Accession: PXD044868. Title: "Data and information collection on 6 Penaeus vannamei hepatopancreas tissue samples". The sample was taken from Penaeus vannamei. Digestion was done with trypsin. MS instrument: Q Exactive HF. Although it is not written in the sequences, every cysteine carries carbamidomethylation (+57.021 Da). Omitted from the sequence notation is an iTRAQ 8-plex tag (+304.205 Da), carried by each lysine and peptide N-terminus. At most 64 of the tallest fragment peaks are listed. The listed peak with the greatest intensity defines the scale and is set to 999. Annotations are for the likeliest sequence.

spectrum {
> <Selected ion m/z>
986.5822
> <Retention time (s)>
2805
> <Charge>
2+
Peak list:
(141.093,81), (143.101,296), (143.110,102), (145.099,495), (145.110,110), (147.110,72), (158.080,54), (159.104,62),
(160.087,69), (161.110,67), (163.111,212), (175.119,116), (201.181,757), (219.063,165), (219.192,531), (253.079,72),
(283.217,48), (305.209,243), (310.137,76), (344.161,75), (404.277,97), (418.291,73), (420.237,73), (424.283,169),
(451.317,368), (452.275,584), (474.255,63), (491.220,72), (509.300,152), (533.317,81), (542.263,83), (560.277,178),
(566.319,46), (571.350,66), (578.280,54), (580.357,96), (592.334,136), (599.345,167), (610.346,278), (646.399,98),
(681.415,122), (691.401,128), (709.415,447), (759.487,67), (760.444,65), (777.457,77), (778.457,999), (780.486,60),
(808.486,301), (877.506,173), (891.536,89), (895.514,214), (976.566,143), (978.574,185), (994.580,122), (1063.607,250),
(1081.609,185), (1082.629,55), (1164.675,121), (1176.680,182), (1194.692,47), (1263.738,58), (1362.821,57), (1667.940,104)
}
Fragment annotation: 305.209 whole tag, 424.283 a1, 451.317 y1, 452.275 b1, 509.300 b2, 580.357 y2, 592.334 b3-H2O, 610.346 b3, 681.415 y3, 691.401 b4-H2O, 709.415 b4, 760.444 y4-H2O, 778.457 y4, 780.486 a5, 808.486 b5, 877.506 b6-H2O, 891.536 y5, 895.514 b6, 976.566 b7-H2O, 978.574 y6, 994.580 b7, 1063.607 b8-H2O, 1081.609 b8, 1164.675 y8, 1176.680 b9-H2O, 1194.692 b9, 1263.738 y9, 1362.821 y10
Sequences that fit: {"FGTVVSVSIPTEK": 0.99}
Calculated mass: 1971.1502 Da
Error: -0.2 ppm
Matched intensity: 55%
Backbone bonds with an ion: 12 of 12
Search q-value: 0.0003
Precursor neutral mass: 1971.150 Da